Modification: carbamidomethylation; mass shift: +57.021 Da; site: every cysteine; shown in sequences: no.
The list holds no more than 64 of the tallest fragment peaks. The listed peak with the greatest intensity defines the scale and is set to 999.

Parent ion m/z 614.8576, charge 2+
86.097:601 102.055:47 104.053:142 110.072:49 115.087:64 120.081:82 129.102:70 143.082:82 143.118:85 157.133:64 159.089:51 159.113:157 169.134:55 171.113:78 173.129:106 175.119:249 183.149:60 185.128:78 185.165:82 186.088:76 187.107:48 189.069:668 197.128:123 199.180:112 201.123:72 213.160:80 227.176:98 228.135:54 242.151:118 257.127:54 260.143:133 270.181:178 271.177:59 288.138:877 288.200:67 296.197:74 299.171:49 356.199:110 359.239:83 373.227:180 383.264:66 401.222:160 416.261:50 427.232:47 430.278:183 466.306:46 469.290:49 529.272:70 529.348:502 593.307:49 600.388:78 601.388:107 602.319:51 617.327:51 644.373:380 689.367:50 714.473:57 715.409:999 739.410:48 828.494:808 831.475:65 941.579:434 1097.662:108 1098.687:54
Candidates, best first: {"MGVLLADVAARL": "confident"}
PTMs: none; Precursor mass error: -0.2 ppm; Cleavages seen: 10 of 11; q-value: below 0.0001; From protein: Purine nucleoside phosphorylase (deoD, Q0RRF7); Location: 259-270; Protein's organism: Frankia alni; Order not fixed by the main ion series: R11-L12
Marked peaks: 86.097 imm(L/I) | 104.053 imm(M) | 115.087 internal AA-CO | 143.082 internal AA | 143.118 internal VA-CO | 157.133 internal LA-CO | 171.113 internal VA | 185.128 internal LA | 185.165 internal VL-CO | 189.069 b2 | 199.180 internal LL-CO | 213.160 internal VL | 227.176 internal LL | 242.151 internal VAA | 260.143 a3 | 270.181 internal GVL | 271.177 y2-NH3 | 288.138 b3 | 288.200 y2 | 359.239 y3 | 373.227 a4 | 383.264 internal GVLL | 401.222 b4 | 430.278 y4 | 529.348 y5 | 644.373 y6 | 715.409 y7 | 828.494 y8 | 941.579 y9 | 1097.662 y11

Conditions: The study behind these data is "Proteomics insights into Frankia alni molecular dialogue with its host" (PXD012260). organism=Frankia alni ACN14a. The digestion used trypsin. Acquisition instrument: Q Exactive.